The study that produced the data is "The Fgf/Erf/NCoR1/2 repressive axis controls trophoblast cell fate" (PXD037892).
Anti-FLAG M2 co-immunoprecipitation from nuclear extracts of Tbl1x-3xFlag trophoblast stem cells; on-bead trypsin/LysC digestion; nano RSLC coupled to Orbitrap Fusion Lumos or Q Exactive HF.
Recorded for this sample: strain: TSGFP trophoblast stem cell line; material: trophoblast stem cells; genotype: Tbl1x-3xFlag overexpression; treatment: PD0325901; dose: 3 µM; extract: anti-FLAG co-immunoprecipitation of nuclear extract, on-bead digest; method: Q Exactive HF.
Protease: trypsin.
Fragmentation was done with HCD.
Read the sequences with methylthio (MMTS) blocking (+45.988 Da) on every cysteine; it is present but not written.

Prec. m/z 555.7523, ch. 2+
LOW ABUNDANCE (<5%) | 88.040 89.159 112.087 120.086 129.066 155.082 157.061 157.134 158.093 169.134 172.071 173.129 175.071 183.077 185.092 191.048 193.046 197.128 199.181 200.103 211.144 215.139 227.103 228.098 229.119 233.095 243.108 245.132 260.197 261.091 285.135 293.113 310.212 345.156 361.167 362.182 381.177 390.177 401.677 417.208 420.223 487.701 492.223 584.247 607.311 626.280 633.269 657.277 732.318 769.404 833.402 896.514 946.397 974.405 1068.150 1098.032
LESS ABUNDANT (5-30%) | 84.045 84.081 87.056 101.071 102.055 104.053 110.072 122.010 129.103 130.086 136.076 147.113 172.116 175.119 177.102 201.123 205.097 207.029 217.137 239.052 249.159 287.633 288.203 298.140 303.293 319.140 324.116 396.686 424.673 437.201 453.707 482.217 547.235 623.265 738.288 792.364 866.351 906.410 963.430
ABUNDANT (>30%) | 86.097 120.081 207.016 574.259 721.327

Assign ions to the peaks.
86.097 L/I immonium, 87.056 N immonium, 110.072 H immonium, 112.087 R-17 immonium, 120.081 F immonium, 158.093 y1-17, 172.071 int GN, 175.119 y1, 177.102 a2, 205.097 b2, 243.108 int GNA, 285.135 int FH, 287.633 y4^2, 319.140 b3, 324.116 y2, 361.167 y5^2, 362.182 a4, 390.177 b4, 396.686 y6^2, 437.201 y3, 453.707 y7^2, 482.217 y8^2, 547.235 parent-17^2, 574.259 y4, 657.277 b6-17, 721.327 y5, 792.364 y6, 906.410 y7, 946.397 y8-17, 963.430 y8

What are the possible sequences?
  FGNAFHLCR [99%]

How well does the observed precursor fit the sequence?
With a calculated m/z of 555.7522, the error comes to +0.1 ppm.